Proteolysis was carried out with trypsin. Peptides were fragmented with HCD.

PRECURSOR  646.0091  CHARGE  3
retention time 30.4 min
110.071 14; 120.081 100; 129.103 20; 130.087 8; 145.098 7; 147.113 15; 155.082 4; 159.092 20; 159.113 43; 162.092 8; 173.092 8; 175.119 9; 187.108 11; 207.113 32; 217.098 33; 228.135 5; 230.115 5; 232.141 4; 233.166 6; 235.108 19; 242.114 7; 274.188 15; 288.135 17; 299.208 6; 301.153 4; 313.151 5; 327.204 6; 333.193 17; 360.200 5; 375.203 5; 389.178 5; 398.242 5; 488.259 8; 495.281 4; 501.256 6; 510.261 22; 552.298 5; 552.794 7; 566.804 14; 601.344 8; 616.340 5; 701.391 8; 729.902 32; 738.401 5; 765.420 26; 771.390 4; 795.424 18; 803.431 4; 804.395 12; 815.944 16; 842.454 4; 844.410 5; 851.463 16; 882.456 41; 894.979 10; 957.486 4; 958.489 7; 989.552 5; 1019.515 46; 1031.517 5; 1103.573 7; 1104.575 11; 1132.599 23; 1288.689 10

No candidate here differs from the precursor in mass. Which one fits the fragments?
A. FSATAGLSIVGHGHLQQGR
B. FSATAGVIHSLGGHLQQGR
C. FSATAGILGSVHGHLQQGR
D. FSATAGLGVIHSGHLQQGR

D.

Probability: 99%
Fragment annotation:
120.081 Imm-F
1019.515 y9
882.456 y8
217.098 b2-H2O
729.902 y14²⁺
207.113 a2
765.420 y15²⁺
1132.599 y10
510.261 y9²⁺
235.108 b2
795.424 y7
288.135 b3-H2O
815.944 y16²⁺
851.463 y17²⁺
110.071 Imm-H
566.804 y10²⁺
894.979 y18²⁺
1288.689 y12
175.119 y1
701.391 y13²⁺
601.344 y5
173.092 internal AT
488.259 y4
145.098 internal AT-CO
327.204 internal GLGV
501.256 y9-H2O²⁺
228.135 internal GLG
738.401 y6
360.200 y3
616.340 y11²⁺
389.178 b4-H2O
230.115 internal TAG
842.454 y17-H2O²⁺
155.082 internal AT-H2O
301.153 internal ATAG
232.141 y2